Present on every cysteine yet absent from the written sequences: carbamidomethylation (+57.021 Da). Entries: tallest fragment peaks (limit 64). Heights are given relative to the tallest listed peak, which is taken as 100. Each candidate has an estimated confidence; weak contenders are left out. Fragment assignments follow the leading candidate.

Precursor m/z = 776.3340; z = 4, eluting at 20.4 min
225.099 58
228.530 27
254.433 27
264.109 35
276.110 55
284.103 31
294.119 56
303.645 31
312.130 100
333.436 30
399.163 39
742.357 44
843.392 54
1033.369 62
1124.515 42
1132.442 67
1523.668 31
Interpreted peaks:
int(SH): 225.099
b3-H2O+: 294.119
b3+: 312.130
b4+: 399.163
y7+: 742.357
y8+: 843.392
b10+: 1033.369
y11+: 1124.515
b11+: 1132.442
What it could be:
#1 SSHSESSDSEVHSEASPTHSGHTHSQAGSR | 0.60
#2 anything else | 0.40
Measured neutral mass: 3101.307 Da

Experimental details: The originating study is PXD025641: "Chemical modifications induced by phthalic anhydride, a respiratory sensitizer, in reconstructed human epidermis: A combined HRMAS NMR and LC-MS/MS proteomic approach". The origin of the sample is Homo sapiens. Experimental condition: material: reconstructed human epidermis; treatment: phthalic anhydride (13C). Enzymatic digestion was performed using trypsin. Instrument used: Q Exactive HF.